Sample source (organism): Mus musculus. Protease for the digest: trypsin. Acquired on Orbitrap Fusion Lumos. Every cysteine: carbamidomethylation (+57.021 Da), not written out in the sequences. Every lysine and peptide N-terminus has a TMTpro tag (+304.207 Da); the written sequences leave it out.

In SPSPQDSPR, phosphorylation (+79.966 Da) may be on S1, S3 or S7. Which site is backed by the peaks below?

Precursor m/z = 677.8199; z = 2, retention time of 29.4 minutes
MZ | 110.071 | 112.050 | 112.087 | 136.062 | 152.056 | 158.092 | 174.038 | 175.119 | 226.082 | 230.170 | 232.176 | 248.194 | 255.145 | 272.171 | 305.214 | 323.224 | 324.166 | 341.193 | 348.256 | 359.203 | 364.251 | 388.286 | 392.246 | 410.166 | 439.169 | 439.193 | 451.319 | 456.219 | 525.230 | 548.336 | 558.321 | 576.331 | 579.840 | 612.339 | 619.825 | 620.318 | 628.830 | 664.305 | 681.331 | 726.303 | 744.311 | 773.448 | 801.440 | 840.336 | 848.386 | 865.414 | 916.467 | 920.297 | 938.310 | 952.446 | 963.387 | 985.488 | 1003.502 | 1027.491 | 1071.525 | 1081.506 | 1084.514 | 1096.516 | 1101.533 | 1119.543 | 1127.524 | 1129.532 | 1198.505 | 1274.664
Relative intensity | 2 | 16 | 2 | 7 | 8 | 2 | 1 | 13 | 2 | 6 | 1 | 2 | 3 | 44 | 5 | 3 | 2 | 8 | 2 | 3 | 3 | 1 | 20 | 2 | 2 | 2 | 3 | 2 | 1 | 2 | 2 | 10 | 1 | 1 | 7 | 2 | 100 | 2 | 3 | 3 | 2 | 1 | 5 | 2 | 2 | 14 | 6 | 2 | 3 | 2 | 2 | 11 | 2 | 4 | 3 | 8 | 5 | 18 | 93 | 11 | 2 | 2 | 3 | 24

Site: S7. Peptide: SPSPQDS(+79.97)PR. Modification at S7 explains b3 at 576.331, b5 at 801.440 and b6 at 916.467; modification at S3 does not. S7 fits b1 at 392.246, b3 at 576.331 and b6 at 916.467; the alternative, S1, fails to.

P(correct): 0.99
Assignments:
p-H3PO4++	628.830
y2	272.171
b1	392.246
y8-H3PO4	865.414
y1	175.119
b7-H3PO4	985.488
b3	576.331
y3-H3PO4	341.193
b6	916.467
b5	801.440
tag ion	305.214
y2-NH3	255.145
a1	364.251
y6-H3PO4	681.331
a3	548.336
b3-H2O	558.321
imm. R-NH3	112.087
y4-H3PO4	456.219
y1-NH3	158.092
y8	963.387
y3	439.169
int(PSPQD)	525.230
a5	773.448